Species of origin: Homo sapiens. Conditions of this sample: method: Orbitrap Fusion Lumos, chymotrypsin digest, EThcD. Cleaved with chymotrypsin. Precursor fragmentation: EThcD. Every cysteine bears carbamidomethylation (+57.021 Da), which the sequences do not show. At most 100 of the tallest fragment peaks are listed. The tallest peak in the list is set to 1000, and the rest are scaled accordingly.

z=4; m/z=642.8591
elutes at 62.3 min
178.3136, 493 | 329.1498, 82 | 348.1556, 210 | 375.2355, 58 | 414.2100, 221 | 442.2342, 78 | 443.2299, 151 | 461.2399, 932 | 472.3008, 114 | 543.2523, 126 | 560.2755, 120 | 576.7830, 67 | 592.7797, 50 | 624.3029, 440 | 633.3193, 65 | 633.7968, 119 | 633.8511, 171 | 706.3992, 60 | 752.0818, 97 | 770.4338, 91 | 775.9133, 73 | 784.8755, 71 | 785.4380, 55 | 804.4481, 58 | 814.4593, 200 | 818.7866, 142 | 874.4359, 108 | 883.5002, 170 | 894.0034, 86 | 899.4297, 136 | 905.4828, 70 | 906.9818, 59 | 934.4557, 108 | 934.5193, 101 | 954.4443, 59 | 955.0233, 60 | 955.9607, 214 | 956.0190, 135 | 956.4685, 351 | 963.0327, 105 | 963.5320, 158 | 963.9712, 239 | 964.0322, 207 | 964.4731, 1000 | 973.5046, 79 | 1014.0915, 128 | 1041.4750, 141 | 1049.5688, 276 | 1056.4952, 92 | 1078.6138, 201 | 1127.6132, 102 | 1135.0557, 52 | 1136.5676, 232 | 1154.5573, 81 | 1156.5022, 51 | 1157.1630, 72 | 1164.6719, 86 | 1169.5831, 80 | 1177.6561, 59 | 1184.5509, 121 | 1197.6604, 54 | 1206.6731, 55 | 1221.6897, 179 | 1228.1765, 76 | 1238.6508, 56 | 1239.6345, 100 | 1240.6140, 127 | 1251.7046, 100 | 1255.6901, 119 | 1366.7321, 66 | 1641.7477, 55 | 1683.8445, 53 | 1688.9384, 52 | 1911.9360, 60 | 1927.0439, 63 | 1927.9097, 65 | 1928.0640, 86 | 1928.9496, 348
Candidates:
#1 (-17.03)-QEREKIVAPISDSPKPPPQRVTL | 0.99
Elemental formula: C114H190N32O35; Calculated monoisotopic mass: 2567.4071 Da; Error: +0.1 ppm; Intensity explained: 19%; Precursor neutral mass: 2567.407 Da
Peak identities:
  472.3008 z4
  1014.0915 z19^2+
  1078.6138 z20^2+
  814.4593 z22^3+
  414.2100 c3
  543.2523 c4
  883.5002 c7
  1164.6719 c10
  1251.7046 c11
  1366.7321 c12
  775.9133 c14^2+
  1049.5688 c19^2+
  1127.6132 c20^2+
  752.0818 c20^3+
  818.7866 c22^3+